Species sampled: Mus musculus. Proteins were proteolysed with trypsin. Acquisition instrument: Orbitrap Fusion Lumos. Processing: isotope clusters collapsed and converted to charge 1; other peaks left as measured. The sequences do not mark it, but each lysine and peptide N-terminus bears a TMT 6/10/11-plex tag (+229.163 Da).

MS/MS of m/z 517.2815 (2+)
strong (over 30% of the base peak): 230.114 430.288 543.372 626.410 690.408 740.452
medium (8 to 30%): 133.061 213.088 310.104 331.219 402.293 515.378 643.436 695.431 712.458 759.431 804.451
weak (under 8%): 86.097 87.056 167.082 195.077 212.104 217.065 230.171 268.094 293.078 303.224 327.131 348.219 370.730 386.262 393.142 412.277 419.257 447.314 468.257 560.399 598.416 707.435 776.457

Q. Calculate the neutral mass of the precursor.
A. First m/z − 1.00728, then × 2: 1032.548 Da.

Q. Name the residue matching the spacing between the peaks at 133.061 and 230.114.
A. Measured gap 97.053 versus residue mass 97.053: a match to proline (P).

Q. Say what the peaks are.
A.
133.061 → y1 +N
230.114 → y2 +P
331.219 → b1 +T
430.288 → b2 +V
543.372 → b3 +L
690.408 → b4 +M(ox)
804.451 → b5 +N
212.104 → y2-H2O
213.088 → y2-NH3
327.131 → y3-NH3
412.277 → b2-H2O
626.410 → b4-CH4SO
740.452 → b5-CH4SO
303.224 → a1
402.293 → a2
515.378 → a3
776.457 → a5
86.097 → imm. L/I
87.056 → imm. N
230.171 → whole tag

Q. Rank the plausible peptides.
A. TVLM(ox)NPN
Reliability: 0.99
Close rivals: none found